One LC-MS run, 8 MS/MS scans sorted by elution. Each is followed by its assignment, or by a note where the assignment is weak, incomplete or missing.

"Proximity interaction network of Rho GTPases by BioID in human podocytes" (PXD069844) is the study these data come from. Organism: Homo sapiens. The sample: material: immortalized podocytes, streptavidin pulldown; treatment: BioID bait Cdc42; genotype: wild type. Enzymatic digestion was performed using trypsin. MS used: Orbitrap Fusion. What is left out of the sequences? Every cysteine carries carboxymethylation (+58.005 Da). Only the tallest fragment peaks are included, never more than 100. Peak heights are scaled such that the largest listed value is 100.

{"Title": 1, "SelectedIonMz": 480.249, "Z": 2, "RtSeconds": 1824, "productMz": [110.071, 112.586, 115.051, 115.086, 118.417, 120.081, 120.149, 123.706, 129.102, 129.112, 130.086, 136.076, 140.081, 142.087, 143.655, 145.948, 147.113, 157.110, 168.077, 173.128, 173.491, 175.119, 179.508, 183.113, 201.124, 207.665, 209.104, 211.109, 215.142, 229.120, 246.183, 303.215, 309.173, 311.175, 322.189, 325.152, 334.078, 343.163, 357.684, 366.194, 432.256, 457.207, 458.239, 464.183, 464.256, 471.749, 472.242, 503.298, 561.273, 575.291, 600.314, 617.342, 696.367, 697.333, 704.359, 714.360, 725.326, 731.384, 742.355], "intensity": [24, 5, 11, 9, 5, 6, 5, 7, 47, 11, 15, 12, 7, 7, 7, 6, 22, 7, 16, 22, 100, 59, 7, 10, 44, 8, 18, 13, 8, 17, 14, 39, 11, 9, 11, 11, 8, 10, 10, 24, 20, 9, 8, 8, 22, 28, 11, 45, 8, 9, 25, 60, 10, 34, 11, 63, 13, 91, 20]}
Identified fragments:
y1 +R: 175.119
y2 +K: 303.215
y3 +E: 432.256
y4 +A: 503.298
y5 +N: 617.342
y5++: 309.173
y6 +N: 731.384
y6++: 366.194
b2 +(fo)-SI: 229.120
b3 +N: 343.163
b4 +N: 457.207
y1-H2O: 157.110
y5-NH3: 600.314
y6-NH3: 714.360
y6-NH3++: 357.684
b2-H2O: 211.109
b3-H2O: 325.152
a2: 201.124
Possible identities: {"(fo)-SINNAEKR": "85%"}

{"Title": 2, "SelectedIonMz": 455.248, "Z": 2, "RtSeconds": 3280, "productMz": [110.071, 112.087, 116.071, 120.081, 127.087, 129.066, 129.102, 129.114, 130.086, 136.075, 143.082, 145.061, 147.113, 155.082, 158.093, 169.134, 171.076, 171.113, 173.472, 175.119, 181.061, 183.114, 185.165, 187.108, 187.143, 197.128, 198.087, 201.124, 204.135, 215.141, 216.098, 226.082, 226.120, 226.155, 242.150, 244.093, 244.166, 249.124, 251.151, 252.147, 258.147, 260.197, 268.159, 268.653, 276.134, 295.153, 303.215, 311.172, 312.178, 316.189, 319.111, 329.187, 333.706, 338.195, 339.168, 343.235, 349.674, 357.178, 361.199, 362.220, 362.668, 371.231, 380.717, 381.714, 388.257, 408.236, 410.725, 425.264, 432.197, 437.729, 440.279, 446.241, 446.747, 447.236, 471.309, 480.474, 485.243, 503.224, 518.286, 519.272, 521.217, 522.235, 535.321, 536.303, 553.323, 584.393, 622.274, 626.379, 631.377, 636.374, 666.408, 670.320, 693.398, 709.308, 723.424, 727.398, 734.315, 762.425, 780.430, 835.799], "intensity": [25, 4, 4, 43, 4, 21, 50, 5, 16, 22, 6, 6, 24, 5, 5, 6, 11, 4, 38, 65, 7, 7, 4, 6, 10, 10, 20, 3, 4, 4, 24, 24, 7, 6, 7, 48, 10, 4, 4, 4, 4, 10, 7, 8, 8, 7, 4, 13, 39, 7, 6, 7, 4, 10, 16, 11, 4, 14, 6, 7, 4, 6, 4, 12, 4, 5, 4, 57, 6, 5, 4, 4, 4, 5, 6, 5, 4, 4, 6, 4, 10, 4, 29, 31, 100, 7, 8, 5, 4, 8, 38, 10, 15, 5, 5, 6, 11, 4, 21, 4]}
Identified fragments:
y1 +R: 175.119
y2 +H: 312.178
y3 +L: 425.264
y4 +Q: 553.323
y5 +L: 666.408
y5++: 333.706
b2 +(fo)-NT: 244.093
b3 +L: 357.178
b4 +Q: 485.243
y1-NH3: 158.093
y2-NH3: 295.153
y3-NH3: 408.236
y4-NH3: 536.303
y4-NH3++: 268.653
b2-H2O: 226.082
b3-H2O: 339.168
a2: 216.098
a3: 329.187
p-H2O++: 446.241
internal TL-CO: 187.143
internal TL-H2O: 197.128
internal TL: 215.141
internal LQ: 242.150
internal LH: 251.151
imm. H: 110.071
imm. R-NH3: 112.087
imm. R: 129.114
p-H2O++ 13C: 446.747
Possible identities: {"(fo)-NTLQLHR": "85%"}

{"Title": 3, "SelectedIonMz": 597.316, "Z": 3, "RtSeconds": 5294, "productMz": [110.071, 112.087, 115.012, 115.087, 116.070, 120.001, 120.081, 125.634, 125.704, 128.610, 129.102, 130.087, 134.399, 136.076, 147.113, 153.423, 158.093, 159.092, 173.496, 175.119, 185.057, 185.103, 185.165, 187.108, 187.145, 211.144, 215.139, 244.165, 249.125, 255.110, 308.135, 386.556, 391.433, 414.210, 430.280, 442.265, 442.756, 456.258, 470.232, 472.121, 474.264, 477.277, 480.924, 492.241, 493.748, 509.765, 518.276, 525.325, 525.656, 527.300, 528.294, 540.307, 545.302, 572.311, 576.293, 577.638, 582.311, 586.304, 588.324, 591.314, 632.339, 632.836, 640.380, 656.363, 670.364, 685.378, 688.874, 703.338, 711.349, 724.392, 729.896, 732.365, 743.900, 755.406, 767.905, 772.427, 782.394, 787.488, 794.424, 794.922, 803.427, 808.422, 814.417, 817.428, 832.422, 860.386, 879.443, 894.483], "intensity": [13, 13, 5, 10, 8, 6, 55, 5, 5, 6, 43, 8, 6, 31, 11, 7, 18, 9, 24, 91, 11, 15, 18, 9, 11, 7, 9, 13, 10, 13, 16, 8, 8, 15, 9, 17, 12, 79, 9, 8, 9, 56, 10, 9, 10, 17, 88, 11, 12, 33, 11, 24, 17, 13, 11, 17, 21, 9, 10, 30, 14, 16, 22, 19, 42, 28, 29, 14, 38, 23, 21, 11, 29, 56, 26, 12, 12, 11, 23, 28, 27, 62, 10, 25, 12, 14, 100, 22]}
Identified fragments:
y1 +R: 175.119
y5: 711.349
y6 +A: 782.394
y7 +P: 879.443
y8++ +R: 518.276
y10++ +ID: 632.339
y11++ +L: 688.874
y12++ +A: 724.392
y13++ +S: 767.905
y14++ +A: 803.427
b1 +(fo)-R: 185.103
b4 +ASA: 414.210
b5 +L: 527.300
b6 +I: 640.380
b7 +D: 755.406
b8++ +R: 456.258
b10++ +PA: 540.307
b12++ +PY: 670.364
b13++ +F: 743.900
b14++ +E: 808.422
y1-NH3: 158.093
y8-NH3++: 509.765
y14-H2O++: 794.424
y14-NH3++: 794.922
b8-NH3: 894.483
p-H2O+++: 591.314
imm. R-NH3: 112.087
imm. F: 120.081
imm. Y: 136.076
y10++ 13C: 632.836
Possible identities: {"(fo)-RASALIDRPAPYFER": "80%"}

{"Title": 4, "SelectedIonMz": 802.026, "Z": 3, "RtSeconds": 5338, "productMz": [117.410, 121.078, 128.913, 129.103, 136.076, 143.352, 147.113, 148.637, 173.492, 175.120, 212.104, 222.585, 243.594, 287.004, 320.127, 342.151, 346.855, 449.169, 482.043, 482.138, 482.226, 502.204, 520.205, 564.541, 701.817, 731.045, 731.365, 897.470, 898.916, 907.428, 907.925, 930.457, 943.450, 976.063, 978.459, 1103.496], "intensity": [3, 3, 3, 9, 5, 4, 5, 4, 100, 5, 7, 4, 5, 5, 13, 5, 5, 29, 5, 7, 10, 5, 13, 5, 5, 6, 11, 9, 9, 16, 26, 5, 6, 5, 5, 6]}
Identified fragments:
y1 +K: 147.113
y11: 1103.496
y18++: 907.428
y20++ +AA: 978.459
b2 +(fo)-YQ: 320.127
b3 +E: 449.169
b4 +A: 520.205
y1-H2O: 129.103
y18-NH3++: 898.916
imm. Y: 136.076
y18++ 13C: 907.925
Possible identities: {"(fo)-YQEAAPNVANNTGPHAASCFGAK": "40%"}

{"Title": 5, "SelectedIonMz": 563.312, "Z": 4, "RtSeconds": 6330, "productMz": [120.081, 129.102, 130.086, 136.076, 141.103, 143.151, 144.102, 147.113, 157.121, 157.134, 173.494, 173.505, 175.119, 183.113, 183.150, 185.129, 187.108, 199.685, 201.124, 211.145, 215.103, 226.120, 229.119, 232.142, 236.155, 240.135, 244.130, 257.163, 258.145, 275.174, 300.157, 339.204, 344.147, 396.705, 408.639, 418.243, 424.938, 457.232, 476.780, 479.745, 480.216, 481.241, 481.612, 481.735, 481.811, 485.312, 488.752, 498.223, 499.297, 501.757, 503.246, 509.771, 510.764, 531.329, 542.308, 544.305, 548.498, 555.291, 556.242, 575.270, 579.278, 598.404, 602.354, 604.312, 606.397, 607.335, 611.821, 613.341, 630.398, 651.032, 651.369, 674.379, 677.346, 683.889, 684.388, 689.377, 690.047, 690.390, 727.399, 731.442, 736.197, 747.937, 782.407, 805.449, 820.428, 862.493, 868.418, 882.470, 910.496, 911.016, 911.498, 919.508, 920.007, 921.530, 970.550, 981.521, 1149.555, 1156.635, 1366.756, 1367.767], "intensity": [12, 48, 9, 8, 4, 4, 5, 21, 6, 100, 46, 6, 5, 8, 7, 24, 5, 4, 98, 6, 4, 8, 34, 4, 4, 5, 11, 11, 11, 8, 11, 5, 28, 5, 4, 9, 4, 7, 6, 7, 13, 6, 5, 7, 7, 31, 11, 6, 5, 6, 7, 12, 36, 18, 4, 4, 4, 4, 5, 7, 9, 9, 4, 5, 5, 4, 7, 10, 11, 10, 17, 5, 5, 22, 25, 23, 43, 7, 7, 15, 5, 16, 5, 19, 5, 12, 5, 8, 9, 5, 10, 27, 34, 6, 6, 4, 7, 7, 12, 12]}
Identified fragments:
y1 +K: 147.113
y2 +Q: 275.174
y4 +PI: 485.312
y5 +L: 598.404
y8 +S(fo)EK: 970.550
y10 +AD: 1156.635
y12 +PL: 1366.756
y12++: 683.889
y13++ +K: 747.937
y14++ +D: 805.449
y16++ +DL: 919.508
y16+++: 613.341
y17+++ +I: 651.032
y18+++ +D: 689.377
b2 +AL: 185.129
b3 +D: 300.157
b9: 981.521
y1-H2O: 129.102
y1-NH3: 130.086
y2-H2O: 257.163
y2-NH3: 258.145
y8-H2O++: 476.780
y16-H2O++: 910.496
a2: 157.134
internal PIQ: 339.204
internal DID: 344.147
internal LDID: 457.232
y17+++ 13C: 651.369
y12++ 13C: 684.388
y16++ 13C: 920.007
y12 13C: 1367.767
Possible identities: {"ALDIDLDKPLADS(fo)EKLPIQK": "60%", "ALDIDLDKPLADSEK(fo)LPIQK": "25%"}

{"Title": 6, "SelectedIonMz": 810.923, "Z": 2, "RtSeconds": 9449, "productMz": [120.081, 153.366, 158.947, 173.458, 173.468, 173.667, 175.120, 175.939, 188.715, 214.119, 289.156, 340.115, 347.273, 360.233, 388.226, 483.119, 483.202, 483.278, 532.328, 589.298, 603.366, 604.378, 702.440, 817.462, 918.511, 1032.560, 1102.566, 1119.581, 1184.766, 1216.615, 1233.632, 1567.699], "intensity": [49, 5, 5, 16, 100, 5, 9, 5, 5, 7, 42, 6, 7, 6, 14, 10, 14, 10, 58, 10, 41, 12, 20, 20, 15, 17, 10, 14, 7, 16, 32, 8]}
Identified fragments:
y1 +R: 175.120
y4 +PFL: 532.328
y5 +A: 603.366
y6 +V: 702.440
y7 +D: 817.462
y8 +T: 918.511
y9 +N: 1032.560
y10 +S: 1119.581
y11 +N: 1233.632
b2 +(fo)-IF: 289.156
b3 +V: 388.226
b5 +NS: 589.298
y10-NH3: 1102.566
y11-NH3: 1216.615
a3: 360.233
internal VN: 214.119
imm. F: 120.081
Possible identities: {"(fo)-IFVNSNTDVAPFLR": "85%"}

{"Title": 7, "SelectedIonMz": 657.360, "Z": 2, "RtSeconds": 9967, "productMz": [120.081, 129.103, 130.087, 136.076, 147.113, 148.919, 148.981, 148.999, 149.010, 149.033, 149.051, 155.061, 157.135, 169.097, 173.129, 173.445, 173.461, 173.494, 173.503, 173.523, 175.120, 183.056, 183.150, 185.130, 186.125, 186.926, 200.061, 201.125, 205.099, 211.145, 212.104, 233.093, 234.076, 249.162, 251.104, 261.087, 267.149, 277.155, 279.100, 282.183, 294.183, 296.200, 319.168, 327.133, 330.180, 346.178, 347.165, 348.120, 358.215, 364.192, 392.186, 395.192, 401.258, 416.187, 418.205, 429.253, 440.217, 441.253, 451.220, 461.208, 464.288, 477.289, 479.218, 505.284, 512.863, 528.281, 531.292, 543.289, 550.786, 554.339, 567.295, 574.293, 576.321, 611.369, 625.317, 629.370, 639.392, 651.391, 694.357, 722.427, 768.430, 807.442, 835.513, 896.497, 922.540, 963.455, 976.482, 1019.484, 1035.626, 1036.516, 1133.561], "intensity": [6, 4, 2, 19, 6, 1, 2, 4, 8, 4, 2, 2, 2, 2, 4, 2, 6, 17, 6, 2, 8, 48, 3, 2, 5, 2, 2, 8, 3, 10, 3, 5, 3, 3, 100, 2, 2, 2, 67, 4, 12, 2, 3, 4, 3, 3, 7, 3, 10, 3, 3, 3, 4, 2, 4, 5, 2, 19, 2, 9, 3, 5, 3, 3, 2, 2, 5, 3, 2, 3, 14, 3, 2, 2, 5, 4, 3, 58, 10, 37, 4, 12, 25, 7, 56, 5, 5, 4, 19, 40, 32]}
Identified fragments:
y1 +K: 147.113
y2 +F: 294.183
y3 +F: 441.253
y4 +L: 554.339
y5 +P: 651.391
y6 +A: 722.427
y7 +L: 835.513
y8 +S: 922.540
y9 +L: 1035.626
b2 +N(deam)Y: 279.100
b3 +L: 392.186
b4 +S: 479.218
y1-H2O: 129.103
y1-NH3: 130.087
y2-NH3: 277.155
b2-H2O: 261.087
b4-H2O: 461.208
b5-H2O: 574.293
a2: 251.104
a3: 364.192
a4: 451.220
internal LA-CO: 157.135
internal AP: 169.097
internal LS-CO: 173.129
internal PL-CO: 183.150
internal LA: 185.130
internal LS: 201.125
internal PL: 211.145
internal LAP: 282.183
internal PLF: 358.215
internal APLF: 429.253
internal PLFF: 505.284
imm. F: 120.081
imm. Y: 136.076
Possible identities: {"N(deam)YLSLAPLFFK": "98%"}

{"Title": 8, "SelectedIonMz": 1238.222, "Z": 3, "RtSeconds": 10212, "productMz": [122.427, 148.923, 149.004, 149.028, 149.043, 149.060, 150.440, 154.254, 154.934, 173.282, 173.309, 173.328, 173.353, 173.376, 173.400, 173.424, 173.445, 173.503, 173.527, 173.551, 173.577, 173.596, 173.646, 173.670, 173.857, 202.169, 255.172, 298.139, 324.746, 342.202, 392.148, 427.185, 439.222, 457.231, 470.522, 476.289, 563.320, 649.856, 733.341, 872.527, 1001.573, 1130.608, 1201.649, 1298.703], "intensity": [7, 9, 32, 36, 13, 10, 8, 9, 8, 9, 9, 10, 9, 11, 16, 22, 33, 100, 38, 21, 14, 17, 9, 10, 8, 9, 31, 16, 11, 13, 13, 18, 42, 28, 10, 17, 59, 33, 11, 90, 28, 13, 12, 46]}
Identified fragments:
y4: 476.289
y5 +S: 563.320
y8 +PLV: 872.527
y9 +E: 1001.573
y10 +E: 1130.608
y11 +A: 1201.649
y12 +P: 1298.703
y12++: 649.856
b2 +(fo)-LI: 255.172
b3 +S: 342.202
b4 +D: 457.231
b6 +FE: 733.341
b4-H2O: 439.222
internal EPA: 298.139
internal DFE: 392.148
internal EPAE: 427.185
Possible identities: {"(fo)-LISDFEDTDGEGGAYTDNELDEPAEEPLVSSITR": "40%"}